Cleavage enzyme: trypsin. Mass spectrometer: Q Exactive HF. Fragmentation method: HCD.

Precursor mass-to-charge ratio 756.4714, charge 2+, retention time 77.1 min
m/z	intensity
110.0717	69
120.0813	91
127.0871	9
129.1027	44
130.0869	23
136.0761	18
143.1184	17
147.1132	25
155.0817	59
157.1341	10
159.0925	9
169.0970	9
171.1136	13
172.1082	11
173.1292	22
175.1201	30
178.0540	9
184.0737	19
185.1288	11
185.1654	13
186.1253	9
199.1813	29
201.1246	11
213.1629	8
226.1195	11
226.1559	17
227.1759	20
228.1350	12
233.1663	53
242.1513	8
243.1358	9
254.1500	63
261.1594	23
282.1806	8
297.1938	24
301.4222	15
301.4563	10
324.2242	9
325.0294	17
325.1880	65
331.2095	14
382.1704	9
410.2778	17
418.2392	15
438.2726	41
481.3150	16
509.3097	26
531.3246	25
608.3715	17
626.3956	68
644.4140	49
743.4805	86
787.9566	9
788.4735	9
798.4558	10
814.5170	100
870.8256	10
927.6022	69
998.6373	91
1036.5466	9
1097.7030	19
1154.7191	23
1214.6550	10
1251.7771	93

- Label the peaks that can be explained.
  imm. F: 120.0813
int PG-CO: 127.0871
int VA-CO: 143.1184
int PG: 155.0817
int AL-CO: 157.1341
int VA: 171.1136
int LS-CO: 173.1292
y1: 175.1201
int AL: 185.1288
int IL-CO: 199.1813
int LS: 201.1246
int IL: 227.1759
int GVA: 228.1350
a2: 233.1663
int PGV: 254.1500
b2: 261.1594
int PGVA: 325.1880
y3: 331.2095
y4: 418.2392
int PGVAL: 438.2726
int PGVALA: 509.3097
y5: 531.3246
y13 2+: 626.3956
y6: 644.4140
y7: 743.4805
y8: 814.5170
y9: 927.6022
y10: 998.6373
y11: 1097.7030
y12: 1154.7191
y13: 1251.7771

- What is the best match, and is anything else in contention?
  IFPGVALAVILSGVR
Certainty: confident